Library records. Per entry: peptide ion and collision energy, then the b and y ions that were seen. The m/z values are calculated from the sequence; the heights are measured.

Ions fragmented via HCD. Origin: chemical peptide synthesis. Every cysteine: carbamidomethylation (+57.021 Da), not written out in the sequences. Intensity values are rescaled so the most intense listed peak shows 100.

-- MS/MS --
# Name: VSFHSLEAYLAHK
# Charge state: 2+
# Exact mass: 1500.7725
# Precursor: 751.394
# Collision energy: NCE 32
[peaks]
147.113 : 27% (y1)
187.108 : 10% (b2)
284.172 : 70% (y2)
355.209 : 30% (y3)
468.293 : 15% (y4)
471.235 : 29% (b4)
558.267 : 21% (b5)
574.293 : 4% (b10^2)
584.809 : 79% (y10^2)
631.356 : 15% (y5)
658.343 : 20% (y11^2)
671.351 : 12% (b6)
678.341 : 7% (b12^2)
701.859 : 28% (y12^2)
702.393 : 27% (y6)
800.394 : 16% (b7)
831.436 : 28% (y7)
871.431 : 29% (b8)
944.520 : 36% (y8)
1031.552 : 100% (y9)
1034.494 : 34% (b9)
1147.578 : 19% (b10)
1168.611 : 21% (y10)
1218.615 : 29% (b11)
1315.679 : 4% (y11)

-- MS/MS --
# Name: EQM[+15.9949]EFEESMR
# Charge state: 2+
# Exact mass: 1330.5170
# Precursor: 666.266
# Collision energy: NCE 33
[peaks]
175.119 : 28% (y1)
258.108 : 16% (b2)
306.159 : 13% (y2)
393.191 : 51% (y3)
405.144 : 4% (b3)
522.234 : 54% (y4)
534.186 : 1% (b4)
537.715 : 3% (y8^2)
651.277 : 96% (y5)
798.345 : 100% (y6)
927.388 : 76% (y7)
1074.423 : 28% (y8)

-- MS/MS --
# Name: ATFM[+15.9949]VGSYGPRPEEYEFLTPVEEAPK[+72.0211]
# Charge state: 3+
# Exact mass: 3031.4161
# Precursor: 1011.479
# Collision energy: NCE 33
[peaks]
110.071 : 11% (y1^2)
173.092 : 22% (b2)
320.160 : 45% (b3)
467.196 : 67% (b4)
1003.491 : 16% (y16^2)
1052.018 : 18% (y17^2)
1080.528 : 36% (y18^2)
1162.060 : 19% (y19^2)
1183.556 : 42% (b11)
1194.564 : 15% (b21^2)
1205.576 : 31% (y20^2)
1234.087 : 100% (y21^2)
1283.621 : 48% (y22^2)

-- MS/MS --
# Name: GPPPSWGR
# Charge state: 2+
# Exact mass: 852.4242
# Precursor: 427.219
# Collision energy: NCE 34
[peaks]
155.081 : 40% (b2)
175.119 : 5% (y1)
232.140 : 2% (y2)
252.134 : 3% (b3)
253.130 : 1% (y4^2)
301.656 : 4% (y5^2)
349.187 : 1% (b4)
350.182 : 6% (y6^2)
398.709 : 1% (y7^2)
418.220 : 3% (y3)
505.252 : 6% (y4)
602.305 : 52% (y5)
699.357 : 100% (y6)

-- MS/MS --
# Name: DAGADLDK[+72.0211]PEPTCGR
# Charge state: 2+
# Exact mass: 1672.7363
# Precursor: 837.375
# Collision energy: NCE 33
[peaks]
175.119 : 75% (y1)
187.071 : 47% (b2)
244.093 : 100% (b3)
315.130 : 44% (b4)
430.157 : 39% (b5)
543.241 : 19% (b6)
591.270 : 24% (b11^2)
658.268 : 12% (b7)